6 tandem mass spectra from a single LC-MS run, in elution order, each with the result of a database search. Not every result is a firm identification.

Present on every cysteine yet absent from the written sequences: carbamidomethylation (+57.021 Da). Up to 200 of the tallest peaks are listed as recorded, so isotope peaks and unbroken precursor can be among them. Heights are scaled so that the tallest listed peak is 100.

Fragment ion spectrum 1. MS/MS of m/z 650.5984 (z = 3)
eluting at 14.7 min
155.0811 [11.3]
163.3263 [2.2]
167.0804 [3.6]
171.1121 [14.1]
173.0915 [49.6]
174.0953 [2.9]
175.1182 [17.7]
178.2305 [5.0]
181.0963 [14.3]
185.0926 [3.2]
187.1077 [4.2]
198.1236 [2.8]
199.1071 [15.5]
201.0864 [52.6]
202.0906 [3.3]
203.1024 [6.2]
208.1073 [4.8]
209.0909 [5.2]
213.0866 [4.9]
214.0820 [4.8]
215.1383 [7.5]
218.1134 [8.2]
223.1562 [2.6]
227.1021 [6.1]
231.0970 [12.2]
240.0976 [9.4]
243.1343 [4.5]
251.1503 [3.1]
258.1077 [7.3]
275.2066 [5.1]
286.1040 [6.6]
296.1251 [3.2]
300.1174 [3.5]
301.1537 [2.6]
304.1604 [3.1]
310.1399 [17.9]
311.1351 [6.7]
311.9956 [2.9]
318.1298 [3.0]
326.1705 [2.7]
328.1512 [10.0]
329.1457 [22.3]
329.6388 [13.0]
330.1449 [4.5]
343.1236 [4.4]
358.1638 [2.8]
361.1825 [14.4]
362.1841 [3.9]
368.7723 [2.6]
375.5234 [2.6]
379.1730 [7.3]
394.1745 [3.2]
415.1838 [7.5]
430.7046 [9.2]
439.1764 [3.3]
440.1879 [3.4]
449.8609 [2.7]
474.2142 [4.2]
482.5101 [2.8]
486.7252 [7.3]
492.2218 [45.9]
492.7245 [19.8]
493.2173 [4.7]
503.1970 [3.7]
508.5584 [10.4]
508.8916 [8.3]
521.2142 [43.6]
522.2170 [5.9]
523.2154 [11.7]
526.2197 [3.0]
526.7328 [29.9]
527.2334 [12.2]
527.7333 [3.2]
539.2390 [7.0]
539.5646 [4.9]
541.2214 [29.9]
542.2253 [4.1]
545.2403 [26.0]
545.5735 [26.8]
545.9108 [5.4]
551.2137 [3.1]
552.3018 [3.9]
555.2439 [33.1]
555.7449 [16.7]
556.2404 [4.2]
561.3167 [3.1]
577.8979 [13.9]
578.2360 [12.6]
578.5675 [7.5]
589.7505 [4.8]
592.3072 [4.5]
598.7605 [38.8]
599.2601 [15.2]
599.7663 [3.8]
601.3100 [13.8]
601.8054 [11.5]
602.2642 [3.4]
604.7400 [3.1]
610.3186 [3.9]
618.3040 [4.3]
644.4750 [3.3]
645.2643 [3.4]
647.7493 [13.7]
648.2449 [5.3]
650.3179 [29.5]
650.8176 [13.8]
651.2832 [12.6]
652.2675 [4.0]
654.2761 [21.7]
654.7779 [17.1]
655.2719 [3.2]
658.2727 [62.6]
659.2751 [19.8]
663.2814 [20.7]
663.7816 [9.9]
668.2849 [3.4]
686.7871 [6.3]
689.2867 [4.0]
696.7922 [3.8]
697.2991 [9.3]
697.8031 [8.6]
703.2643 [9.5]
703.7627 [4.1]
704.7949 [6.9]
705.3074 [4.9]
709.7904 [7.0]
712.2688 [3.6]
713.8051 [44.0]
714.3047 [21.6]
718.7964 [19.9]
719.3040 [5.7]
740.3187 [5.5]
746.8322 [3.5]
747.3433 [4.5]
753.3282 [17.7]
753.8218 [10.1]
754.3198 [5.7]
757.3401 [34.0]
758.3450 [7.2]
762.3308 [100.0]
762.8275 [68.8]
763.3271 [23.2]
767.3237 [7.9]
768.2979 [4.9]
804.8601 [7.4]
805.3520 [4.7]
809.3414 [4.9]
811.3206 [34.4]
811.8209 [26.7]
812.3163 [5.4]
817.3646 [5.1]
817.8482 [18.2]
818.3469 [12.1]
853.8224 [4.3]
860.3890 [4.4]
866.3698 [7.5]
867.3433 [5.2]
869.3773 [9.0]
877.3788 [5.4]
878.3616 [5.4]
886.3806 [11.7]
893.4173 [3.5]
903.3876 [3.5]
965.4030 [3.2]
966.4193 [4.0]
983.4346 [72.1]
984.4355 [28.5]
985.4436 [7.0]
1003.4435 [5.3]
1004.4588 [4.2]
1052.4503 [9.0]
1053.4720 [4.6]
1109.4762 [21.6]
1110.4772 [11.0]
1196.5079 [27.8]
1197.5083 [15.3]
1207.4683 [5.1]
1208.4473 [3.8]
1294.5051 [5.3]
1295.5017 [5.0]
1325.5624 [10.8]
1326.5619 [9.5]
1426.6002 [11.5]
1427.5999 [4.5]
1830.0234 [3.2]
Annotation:
y1 175.1182
y2 304.1604
y3 361.1825
y3^2+ 181.0963
y4 521.2142
y5 658.2727
y5^2+ 329.6388
y6 757.3401
y6^2+ 379.1730
y7 886.3806
y8 983.4346
y8^2+ 492.2218
y10 1207.4683
y11 1294.5051
y11^2+ 647.7493
y12^2+ 712.2688
y14^2+ 811.3206
b2 201.0864
b3 329.1457
y4-H2O 503.1970
y6-NH3 740.3187
y9-H3PO4 1052.4503
y9-H3PO4^2+ 526.7328
y10-H3PO4 1109.4762
y10-H3PO4^2+ 555.2439
y11-H3PO4 1196.5079
y11-H3PO4^2+ 598.7605
y12-H3PO4 1325.5624
y12-H3PO4^2+ 663.2814
y12-H2O^2+ 703.2643
y13-H3PO4 1426.6002
y13-H3PO4^2+ 713.8051
y14-H3PO4^2+ 762.3308
b3-H2O 311.1351
b9-H3PO4 869.3773
b10-H3PO4 966.4193
a2 173.0915
a3 301.1537
internal-PT-CO 171.1121
internal-PT 199.1071
internal-TE-CO 203.1024
internal-PE-H2O 209.0909
internal-TE-H2O 213.0866
internal-PE 227.1021
internal-TE 231.0970
internal-EQ-H2O 240.0976
internal-EQ 258.1077
internal-TES-H2O 300.1174
internal-PTE-H2O 310.1399
internal-TES 318.1298
internal-PEV 326.1705
internal-PTE 328.1512
internal-PTES 415.1838
a2 isotope 174.0953
b2 isotope 202.0906
y3 isotope 362.1841
y8^2+ isotope 492.7245
y4 isotope 522.2170
y9-H3PO4^2+ isotope 527.2334
y9-H3PO4^2+ 2nd isotope 527.7333
y10-H3PO4^2+ isotope 555.7449
y11-H3PO4^2+ isotope 599.2601
y11-H3PO4^2+ 2nd isotope 599.7663
y11^2+ isotope 648.2449
y5 isotope 659.2751
y12-H3PO4^2+ isotope 663.7816
y12-H2O^2+ isotope 703.7627
y13-H3PO4^2+ isotope 714.3047
y6 isotope 758.3450
y14-H3PO4^2+ isotope 762.8275
y14-H3PO4^2+ 2nd isotope 763.3271
y14^2+ isotope 811.8209
y14^2+ 2nd isotope 812.3163
y8 isotope 984.4355
y8 2nd isotope 985.4436
y10-H3PO4 isotope 1110.4772
y11-H3PO4 isotope 1197.5083
y11 isotope 1295.5017
y12-H3PO4 isotope 1326.5619
y13-H3PO4 isotope 1427.5999
Proposed peptide: AEQPTESGS(+79.97)PEVHCGER
Confidence in the match: almost certain, 99%
Not ruled out: none

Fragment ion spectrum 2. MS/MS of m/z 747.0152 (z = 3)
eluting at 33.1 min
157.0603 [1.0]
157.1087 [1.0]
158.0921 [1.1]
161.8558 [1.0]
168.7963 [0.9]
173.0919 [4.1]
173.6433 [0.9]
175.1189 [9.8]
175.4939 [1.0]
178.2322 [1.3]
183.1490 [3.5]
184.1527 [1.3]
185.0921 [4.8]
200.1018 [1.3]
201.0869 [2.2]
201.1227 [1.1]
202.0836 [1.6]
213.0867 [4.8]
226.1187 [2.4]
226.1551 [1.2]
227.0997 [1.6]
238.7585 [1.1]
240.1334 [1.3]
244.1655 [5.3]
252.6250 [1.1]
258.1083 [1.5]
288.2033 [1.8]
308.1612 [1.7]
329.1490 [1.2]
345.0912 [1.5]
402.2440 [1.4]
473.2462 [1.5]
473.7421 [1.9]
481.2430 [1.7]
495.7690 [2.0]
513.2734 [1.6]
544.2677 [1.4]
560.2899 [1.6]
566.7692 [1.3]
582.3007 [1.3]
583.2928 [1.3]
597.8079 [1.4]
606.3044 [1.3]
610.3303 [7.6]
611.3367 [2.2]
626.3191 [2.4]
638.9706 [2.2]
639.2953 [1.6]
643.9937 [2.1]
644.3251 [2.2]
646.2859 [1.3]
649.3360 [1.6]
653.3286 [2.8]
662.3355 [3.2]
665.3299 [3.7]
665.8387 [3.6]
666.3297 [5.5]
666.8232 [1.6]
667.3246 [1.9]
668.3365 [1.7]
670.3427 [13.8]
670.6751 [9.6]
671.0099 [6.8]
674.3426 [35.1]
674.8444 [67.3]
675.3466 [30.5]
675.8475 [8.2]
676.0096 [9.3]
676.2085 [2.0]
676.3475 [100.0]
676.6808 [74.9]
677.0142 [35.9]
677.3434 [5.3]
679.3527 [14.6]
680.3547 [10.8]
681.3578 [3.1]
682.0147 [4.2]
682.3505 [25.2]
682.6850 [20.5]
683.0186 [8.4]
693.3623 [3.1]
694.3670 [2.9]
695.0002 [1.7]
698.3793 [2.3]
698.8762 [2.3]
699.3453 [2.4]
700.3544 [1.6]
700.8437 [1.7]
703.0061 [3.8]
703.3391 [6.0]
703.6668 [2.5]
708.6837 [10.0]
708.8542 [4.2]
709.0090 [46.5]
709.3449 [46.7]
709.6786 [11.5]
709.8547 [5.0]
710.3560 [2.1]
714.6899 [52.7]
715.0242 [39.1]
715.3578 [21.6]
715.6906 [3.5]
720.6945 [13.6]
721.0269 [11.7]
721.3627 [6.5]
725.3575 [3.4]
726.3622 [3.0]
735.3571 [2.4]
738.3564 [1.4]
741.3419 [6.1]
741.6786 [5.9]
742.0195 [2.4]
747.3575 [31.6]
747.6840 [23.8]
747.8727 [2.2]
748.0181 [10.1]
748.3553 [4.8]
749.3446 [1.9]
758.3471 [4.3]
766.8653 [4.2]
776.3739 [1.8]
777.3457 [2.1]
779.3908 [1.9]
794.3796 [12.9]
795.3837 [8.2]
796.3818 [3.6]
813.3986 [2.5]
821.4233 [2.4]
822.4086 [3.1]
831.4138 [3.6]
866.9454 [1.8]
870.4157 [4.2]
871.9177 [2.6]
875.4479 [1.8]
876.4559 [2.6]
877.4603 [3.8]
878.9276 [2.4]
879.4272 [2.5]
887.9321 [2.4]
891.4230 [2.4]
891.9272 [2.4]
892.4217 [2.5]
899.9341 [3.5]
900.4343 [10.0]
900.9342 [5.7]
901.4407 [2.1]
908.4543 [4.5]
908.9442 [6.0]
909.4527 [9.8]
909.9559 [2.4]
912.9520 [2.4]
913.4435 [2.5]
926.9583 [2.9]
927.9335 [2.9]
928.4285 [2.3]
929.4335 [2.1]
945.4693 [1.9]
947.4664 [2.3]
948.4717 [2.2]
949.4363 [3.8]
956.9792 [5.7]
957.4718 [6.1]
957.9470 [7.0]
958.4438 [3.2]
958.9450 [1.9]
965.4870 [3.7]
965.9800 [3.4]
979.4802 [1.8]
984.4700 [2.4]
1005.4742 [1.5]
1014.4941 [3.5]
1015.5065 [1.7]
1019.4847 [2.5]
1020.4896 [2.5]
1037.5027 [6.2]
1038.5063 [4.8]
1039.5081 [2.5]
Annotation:
y1 175.1189
y2 288.2033
y3 402.2440
y5 693.3623
y6 821.4233
y7 908.4543
y8 1037.5027
y11^2+ 674.3426
b2 213.0867
b6 610.3303
b7 725.3575
y1-H2O 157.1087
y1-NH3 158.0921
y4-NH3 513.2734
y5-NH3 676.3475
y8-H2O 1019.4847
y11-H2O^2+ 665.3299
y12-H3PO4^2+ 708.8542
y17-NH3^2+ 1005.4742
b3-H2O 308.1612
b8-H3PO4 794.3796
b9-H3PO4 891.4230
b16-H3PO4^2+ 870.4157
a2 185.0921
p-NH3^3+ 741.3419
b6 isotope 611.3367
b7 isotope 726.3622
p-NH3^3+ isotope 741.6786
p-NH3^3+ 2nd isotope 742.0195
b8-H3PO4 isotope 795.3837
b8-H3PO4 2nd isotope 796.3818
b9-H3PO4 isotope 892.4217
y8-H2O isotope 1020.4896
y8 isotope 1038.5063
y8 2nd isotope 1039.5081
Proposed peptide: DPLGARDS(+79.97)PGRESQYQNLR
Confidence in the match: almost certain, 99%
Not ruled out: none

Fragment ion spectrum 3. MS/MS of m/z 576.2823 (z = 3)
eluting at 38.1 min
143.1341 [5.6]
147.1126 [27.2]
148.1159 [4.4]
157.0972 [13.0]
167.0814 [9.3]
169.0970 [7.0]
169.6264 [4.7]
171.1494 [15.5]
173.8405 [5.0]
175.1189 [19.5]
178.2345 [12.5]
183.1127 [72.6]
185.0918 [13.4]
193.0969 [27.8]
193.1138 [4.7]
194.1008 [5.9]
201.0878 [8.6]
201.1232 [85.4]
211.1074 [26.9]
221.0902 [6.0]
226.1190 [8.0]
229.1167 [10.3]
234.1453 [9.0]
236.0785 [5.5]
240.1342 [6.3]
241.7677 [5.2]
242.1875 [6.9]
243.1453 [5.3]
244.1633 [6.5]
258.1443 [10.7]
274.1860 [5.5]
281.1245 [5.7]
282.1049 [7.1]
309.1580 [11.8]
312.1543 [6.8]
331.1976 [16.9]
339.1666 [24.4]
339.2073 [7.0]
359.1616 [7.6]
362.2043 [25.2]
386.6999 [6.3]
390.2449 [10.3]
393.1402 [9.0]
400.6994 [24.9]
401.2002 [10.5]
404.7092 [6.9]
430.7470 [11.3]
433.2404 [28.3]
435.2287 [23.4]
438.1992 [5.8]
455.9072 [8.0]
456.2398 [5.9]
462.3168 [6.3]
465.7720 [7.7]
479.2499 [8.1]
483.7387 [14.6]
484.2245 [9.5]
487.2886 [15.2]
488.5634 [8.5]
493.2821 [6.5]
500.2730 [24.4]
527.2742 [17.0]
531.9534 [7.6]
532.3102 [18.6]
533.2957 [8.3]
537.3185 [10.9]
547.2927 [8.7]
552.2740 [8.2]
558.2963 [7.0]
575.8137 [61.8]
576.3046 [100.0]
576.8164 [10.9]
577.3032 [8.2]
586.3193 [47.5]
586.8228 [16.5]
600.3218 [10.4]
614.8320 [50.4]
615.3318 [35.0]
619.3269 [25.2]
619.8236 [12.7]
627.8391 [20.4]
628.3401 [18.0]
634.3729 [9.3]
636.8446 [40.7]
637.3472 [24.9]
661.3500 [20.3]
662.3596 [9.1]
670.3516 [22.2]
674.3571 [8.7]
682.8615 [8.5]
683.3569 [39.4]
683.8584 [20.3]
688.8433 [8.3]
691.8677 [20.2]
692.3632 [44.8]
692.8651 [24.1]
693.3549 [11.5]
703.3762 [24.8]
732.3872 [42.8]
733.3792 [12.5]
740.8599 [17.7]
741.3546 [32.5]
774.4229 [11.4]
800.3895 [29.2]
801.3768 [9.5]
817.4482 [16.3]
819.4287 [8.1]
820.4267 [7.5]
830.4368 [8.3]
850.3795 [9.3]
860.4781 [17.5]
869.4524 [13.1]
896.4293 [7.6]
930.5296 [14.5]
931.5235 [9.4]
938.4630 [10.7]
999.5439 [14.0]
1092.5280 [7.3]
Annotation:
y1 147.1126
y3 362.2043
y4 433.2404
y5 532.3102
y6 661.3500
y7 732.3872
y8 860.4781
y8^2+ 430.7470
y9^2+ 487.2886
b2 229.1167
y2-NH3 258.1443
y11-H3PO4^2+ 586.3193
y12-H3PO4^2+ 636.8446
y13-H2O^2+ 740.8599
y13-NH3^2+ 741.3546
b2-H2O 211.1074
b3-H2O 339.1666
a2 201.1232
y1 isotope 148.1159
y11-H3PO4^2+ isotope 586.8228
y12-H3PO4^2+ isotope 637.3472
y6 isotope 662.3596
Proposed peptide: EVQTS(+79.97)ELKAEVASQK
Confidence in the match: highly likely, 95%
Not ruled out: none

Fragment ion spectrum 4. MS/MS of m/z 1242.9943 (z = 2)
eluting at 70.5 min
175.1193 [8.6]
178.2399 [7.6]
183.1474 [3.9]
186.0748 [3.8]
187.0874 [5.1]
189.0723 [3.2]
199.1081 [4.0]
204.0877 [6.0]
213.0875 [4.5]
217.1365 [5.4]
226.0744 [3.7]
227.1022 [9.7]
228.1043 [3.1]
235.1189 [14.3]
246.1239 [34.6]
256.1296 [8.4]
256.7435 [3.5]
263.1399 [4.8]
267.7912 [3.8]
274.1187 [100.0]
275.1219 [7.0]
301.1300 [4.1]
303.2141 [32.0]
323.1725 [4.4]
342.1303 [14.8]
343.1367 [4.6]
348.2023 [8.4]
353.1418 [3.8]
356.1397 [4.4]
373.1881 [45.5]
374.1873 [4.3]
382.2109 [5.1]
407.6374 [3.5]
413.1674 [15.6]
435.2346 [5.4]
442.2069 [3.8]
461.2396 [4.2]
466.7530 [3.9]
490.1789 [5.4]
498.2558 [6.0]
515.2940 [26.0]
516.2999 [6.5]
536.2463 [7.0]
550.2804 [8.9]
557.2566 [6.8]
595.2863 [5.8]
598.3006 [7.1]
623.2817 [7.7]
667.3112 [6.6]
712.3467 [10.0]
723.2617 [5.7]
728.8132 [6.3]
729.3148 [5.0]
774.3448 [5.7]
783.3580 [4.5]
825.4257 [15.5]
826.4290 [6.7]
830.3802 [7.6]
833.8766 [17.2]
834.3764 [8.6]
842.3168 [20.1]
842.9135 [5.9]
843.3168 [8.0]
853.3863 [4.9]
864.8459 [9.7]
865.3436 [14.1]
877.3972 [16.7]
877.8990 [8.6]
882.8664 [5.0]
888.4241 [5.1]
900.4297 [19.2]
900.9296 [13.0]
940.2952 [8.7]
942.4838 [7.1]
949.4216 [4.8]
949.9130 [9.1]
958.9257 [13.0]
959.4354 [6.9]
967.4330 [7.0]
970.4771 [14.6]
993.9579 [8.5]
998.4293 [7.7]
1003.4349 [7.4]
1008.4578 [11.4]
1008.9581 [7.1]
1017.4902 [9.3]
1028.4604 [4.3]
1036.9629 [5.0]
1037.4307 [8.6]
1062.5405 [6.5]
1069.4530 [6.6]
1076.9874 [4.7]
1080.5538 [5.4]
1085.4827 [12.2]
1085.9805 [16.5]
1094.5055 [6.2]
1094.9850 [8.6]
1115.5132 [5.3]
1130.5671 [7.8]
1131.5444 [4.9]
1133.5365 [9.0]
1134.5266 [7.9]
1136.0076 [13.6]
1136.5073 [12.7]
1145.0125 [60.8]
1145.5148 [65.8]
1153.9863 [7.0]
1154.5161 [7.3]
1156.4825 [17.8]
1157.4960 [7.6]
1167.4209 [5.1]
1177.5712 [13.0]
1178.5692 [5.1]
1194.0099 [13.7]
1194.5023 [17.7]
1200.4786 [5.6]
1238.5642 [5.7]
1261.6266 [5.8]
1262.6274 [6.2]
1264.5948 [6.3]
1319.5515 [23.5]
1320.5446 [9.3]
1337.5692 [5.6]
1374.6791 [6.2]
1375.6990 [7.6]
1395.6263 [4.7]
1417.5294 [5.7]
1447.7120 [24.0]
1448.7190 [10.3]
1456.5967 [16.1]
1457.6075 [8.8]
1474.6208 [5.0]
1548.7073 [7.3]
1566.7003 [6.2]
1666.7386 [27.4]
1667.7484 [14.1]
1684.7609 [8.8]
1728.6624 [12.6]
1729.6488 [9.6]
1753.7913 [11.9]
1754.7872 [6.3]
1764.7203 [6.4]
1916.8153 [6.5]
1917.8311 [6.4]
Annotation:
b2 274.1187
b3 373.1881
b4 536.2463
b5 623.2817
b8 970.4771
b9 1133.5365
b12 1447.7120
b16^2+ 949.4216
y5-H3PO4 490.1789
y9-H3PO4 940.2952
y11-H3PO4 1167.4209
y13-H3PO4 1417.5294
y16-H3PO4 1764.7203
y16-H3PO4^2+ 882.8664
b15-H3PO4^2+ 842.9135
b16-H3PO4^2+ 900.4297
a2 246.1239
a5 595.2863
a8 942.4838
p-H3PO4^2+ 1194.0099
internal-PLH 348.2023
internal-SPLH 435.2346
internal-YSPL 461.2396
internal-PLHYS 598.3006
b2 isotope 275.1219
b16-H3PO4^2+ isotope 900.9296
p-H3PO4^2+ isotope 1194.5023
b12 isotope 1448.7190
Proposed peptide: SWVYSPLHYSARPAS(+79.97)DGES(+79.97)DT
Confidence in the match: more likely than not, 75%
Not ruled out: SWVYSPLHYSARPAS(+79.97)DGESDT(+79.97), less likely, 25%
The fragments leave the site open.

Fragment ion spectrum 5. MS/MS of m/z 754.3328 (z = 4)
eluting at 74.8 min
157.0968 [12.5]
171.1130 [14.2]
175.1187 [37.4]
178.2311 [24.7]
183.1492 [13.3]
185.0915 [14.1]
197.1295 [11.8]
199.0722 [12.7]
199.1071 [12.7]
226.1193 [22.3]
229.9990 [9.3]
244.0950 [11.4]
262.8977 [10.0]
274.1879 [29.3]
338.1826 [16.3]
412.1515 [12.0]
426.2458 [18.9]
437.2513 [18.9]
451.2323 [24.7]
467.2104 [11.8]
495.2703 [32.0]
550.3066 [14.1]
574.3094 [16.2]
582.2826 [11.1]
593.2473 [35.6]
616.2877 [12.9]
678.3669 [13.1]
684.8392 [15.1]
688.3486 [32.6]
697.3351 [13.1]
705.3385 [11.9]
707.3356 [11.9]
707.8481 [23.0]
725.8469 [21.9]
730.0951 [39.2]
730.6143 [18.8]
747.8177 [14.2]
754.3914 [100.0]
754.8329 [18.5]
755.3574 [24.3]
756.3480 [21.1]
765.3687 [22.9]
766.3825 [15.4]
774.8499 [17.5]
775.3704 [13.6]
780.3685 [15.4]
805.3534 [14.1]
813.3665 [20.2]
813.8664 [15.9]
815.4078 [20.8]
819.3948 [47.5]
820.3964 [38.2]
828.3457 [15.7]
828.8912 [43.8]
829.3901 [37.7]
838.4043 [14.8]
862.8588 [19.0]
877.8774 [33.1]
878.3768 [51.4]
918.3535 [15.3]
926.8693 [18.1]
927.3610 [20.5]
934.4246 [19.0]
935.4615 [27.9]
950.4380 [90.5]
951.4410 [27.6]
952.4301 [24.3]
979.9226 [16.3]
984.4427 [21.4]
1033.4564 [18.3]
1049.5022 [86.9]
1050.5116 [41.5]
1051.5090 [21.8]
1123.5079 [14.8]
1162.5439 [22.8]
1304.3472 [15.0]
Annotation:
y1 175.1187
y2 338.1826
y3 437.2513
y4 574.3094
y5 688.3486
y6 819.3948
y7 950.4380
y8 1049.5022
y20^2+ 1162.5439
y20^3+ 775.3704
b13^2+ 747.8177
b16^2+ 926.8693
y7-NH3^2+ 467.2104
b4-H3PO4 426.2458
b5-H3PO4 593.2473
b15-H3PO4^2+ 813.3665
b16-H3PO4^2+ 877.8774
b16-NH3^2+ 918.3535
b17-H3PO4^2+ 934.4246
internal-NE 244.0950
b15-H3PO4^2+ isotope 813.8664
y6 isotope 820.3964
b16-H3PO4^2+ isotope 878.3768
y7 isotope 951.4410
y8 isotope 1050.5116
y8 2nd isotope 1051.5090
Proposed peptide: S(+79.97)RSLS(+79.97)PGRTSGTFDNEIVMMNHVYR
Confidence in the match: about even, 55%
Not ruled out: SRS(+79.97)LS(+79.97)PGRTSGTFDNEIVMMNHVYR, about even, 40%
The fragments leave the site open.

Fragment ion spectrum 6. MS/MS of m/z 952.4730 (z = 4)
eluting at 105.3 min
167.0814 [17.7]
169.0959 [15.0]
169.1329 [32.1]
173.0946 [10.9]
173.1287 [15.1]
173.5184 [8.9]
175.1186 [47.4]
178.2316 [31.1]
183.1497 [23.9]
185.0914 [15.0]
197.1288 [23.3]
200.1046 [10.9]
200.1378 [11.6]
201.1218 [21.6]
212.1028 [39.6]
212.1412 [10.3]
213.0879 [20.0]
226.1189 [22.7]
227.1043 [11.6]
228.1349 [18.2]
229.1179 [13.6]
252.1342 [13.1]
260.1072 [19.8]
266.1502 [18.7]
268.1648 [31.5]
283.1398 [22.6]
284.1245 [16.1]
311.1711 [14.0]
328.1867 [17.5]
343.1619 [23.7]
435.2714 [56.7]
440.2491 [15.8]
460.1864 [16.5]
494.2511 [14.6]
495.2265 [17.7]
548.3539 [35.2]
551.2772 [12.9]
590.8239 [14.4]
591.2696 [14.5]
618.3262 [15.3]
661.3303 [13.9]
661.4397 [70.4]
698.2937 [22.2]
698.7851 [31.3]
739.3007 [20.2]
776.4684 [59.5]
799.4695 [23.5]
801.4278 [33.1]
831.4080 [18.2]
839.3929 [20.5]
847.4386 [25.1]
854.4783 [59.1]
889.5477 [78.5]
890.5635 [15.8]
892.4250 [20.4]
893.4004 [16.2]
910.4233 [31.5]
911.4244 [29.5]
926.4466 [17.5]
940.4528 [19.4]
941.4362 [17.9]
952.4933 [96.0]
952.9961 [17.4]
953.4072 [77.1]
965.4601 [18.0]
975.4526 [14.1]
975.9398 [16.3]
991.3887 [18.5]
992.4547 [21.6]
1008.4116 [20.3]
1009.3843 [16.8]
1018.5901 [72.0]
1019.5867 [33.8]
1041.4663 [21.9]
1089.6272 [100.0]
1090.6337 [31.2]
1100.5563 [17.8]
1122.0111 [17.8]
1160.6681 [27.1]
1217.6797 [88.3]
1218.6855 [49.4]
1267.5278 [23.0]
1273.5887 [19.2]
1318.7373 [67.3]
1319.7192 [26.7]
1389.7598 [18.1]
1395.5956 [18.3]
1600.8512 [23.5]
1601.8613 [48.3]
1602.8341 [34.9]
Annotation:
y1 175.1186
y3 435.2714
y4 548.3539
y5 661.4397
y6 776.4684
y7 889.5477
y8 1018.5901
y9 1089.6272
y10 1160.6681
y11 1217.6797
y12 1318.7373
y13 1389.7598
y15 1600.8512
b2 197.1288
b3 268.1648
b5 440.2491
b10 1008.4116
b9-H3PO4 839.3929
b10-H3PO4 910.4233
b10-NH3 991.3887
b11-H3PO4 1041.4663
a2 169.1329
internal-SL-CO 173.1287
internal-QV-CO 200.1378
internal-SL 201.1218
internal-PN 212.1028
internal-QV 228.1349
internal-LD 229.1179
internal-MQ 260.1072
internal-PNA 283.1398
internal-VLD 328.1867
internal-LDN 343.1619
b10-H3PO4 isotope 911.4244
y8 isotope 1019.5867
y9 isotope 1090.6337
y11 isotope 1218.6855
Proposed peptide: PVAATNS(+79.97)ESAMQQVLDNLGSLPNATGAAELDLIFLR
Confidence in the match: more likely than not, 75%
Not ruled out: PVAATNSES(+79.97)AMQQVLDNLGSLPNATGAAELDLIFLR, less likely, 15%; PVAAT(+79.97)NSESAMQQVLDNLGSLPNATGAAELDLIFLR, less likely, 5%
The fragments leave the site open.

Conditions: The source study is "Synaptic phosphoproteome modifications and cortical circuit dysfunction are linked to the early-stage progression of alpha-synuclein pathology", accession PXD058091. The sample derives from Mus musculus. The sample: strain: C57; material: sensorimotor cortex homogenate; treatment: monomeric alpha-synuclein (control); time: 3 months post-injection; extract: phosphopeptide enrichment (PolyMAC). Proteins were cut into peptides with trypsin. Peptides were fragmented with HCD and the spectra were recorded on Orbitrap Fusion Lumos.